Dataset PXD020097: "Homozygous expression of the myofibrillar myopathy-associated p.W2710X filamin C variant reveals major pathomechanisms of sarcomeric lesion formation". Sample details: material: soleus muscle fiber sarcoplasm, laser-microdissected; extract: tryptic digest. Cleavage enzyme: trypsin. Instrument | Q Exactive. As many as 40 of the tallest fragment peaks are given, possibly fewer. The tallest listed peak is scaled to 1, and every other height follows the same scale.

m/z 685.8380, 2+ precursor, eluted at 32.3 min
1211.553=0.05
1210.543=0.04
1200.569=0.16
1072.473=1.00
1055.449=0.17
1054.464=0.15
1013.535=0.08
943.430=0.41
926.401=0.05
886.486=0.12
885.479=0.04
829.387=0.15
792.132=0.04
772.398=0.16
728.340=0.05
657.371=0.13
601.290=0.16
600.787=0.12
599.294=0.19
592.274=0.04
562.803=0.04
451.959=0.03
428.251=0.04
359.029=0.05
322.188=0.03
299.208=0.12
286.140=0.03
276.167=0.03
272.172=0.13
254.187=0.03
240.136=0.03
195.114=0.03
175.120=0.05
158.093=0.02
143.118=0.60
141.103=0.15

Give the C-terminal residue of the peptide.
Arginine (R)

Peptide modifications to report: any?
Yes, record carbamidomethylation on the N-terminus.

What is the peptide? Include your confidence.
#1 [Carbamidomethyl]-LKENTEYNFR (prob. 0.85)

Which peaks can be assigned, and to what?
175.120 [y1 +R], 322.188 [y2 +F], 599.294 [y4 +YN], 728.340 [y5 +E], 829.387 [y6 +T], 943.430 [y7 +N], 1072.473 [y8 +E], 1200.569 [y9 +K], 600.787 [y9++], 299.208 [b2 +[Carbamidomethyl]-LK], 428.251 [b3 +E], 158.093 [y1-NH3], 926.401 [y7-NH3], 1054.464 [y8-H2O], 1055.449 [y8-NH3], 592.274 [y9-NH3++], 143.118 [a1], 601.290 [y9++ 13C]

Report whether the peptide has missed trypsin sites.
It contains 1, located after K2.

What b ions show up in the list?
b2 and b3.